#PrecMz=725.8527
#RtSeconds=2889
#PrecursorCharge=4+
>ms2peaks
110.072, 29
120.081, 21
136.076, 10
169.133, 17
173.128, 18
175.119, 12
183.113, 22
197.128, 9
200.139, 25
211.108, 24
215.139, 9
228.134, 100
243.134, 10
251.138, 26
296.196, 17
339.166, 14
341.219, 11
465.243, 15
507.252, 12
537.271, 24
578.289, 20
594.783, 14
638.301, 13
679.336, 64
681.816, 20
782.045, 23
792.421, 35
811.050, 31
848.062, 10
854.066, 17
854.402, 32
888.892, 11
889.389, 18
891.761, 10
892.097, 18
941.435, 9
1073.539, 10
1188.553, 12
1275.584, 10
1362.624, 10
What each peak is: 228.134 is b2, 679.336 is y7, 792.421 is y8, 854.402 is y26^3+ M+1, 811.050 is y25^3+, 110.072 is H immonium, 200.139 is a2, 211.108 is b2-NH3, 537.271 is y11^2+, 782.045 is y24^3+, 578.289 is y6, 681.816 is y14^2+, 892.097 is y27^3+ M+1, 854.066 is y26^3+, 465.243 is y9^2+, 594.783 is y12^2+, 638.301 is y13^2+, 175.119 is y1, 507.252 is y5, 1188.553 is y12, 341.219 is b3, 243.134 is int. IE, 1275.584 is y13, 1362.624 is y14, 1073.539 is y11, 891.761 is y27^3+, 215.139 is int. LT, 197.128 is int. LT-H2O
Proposed sequence: LNIESPGRPTTDSGISSN(+0.98)GSHLTASASSR [99%]
Mods: deamidation on N18
Explained intensity: 76%
Bond coverage: 14 of 28
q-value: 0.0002
Source protein: Lamin-C (LamC, Q03427)
Organism: Drosophila melanogaster
Stretches of unproven order: L1-N2, P6-I15, G19-S20, S25-S28

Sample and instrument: The sample under study is from Drosophila melanogaster. The protease here was trypsin. Instrument and fragmentation method: Q Exactive, HCD.